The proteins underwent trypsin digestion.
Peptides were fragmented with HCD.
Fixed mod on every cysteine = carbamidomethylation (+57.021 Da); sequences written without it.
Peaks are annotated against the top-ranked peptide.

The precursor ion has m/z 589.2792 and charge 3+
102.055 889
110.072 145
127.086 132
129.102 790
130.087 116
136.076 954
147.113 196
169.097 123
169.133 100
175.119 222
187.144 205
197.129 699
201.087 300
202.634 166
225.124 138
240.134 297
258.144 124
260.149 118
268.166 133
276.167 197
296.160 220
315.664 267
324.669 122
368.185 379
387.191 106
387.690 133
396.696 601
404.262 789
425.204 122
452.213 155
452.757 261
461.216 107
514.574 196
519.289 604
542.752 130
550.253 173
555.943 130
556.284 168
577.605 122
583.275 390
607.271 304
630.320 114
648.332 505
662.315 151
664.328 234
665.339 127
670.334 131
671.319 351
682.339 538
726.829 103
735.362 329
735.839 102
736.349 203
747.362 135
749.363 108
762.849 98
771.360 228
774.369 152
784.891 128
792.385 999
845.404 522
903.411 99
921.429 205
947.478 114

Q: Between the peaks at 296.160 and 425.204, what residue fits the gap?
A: Difference 129.044, in line with glutamate (E) (residue mass 129.043).

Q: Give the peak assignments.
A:
y1	147.11
y3	404.26
y3^2+	202.63
y4	519.29
y4^2+	260.15
y5	648.33
y5^2+	324.67
y6	735.36
y6^2+	368.19
y7	792.39
y7^2+	396.70
y8	921.43
y8^2+	461.22
y9^2+	542.75
y10^2+	607.27
y11^2+	671.32
y12^2+	735.84
y13^2+	771.36
y13^3+	514.57
b2	225.12
b3	296.16
b4	425.20
b6	682.34
b7	845.40
y1-H2O	129.10
y1-NH3	130.09
y5-H2O	630.32
y5-H2O^2+	315.66
y7-H2O	774.37
y7-H2O^2+	387.69
y8-H2O	903.41
y8-H2O^2+	452.21
y11-H2O^2+	662.32
y12-H2O^2+	726.83
y13-NH3^2+	762.85
b6-H2O	664.33
a2	197.13
a3	268.17
prec-H2O^3+	583.28
int AE	201.09
int EK-H2O	240.13
int EK	258.14
int EKE	387.19
int EKEY	550.25
immonium E	102.06
immonium Y	136.08

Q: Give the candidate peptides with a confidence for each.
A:
- [-17.0265]-QLAEKEYEGSEDTRK (99%)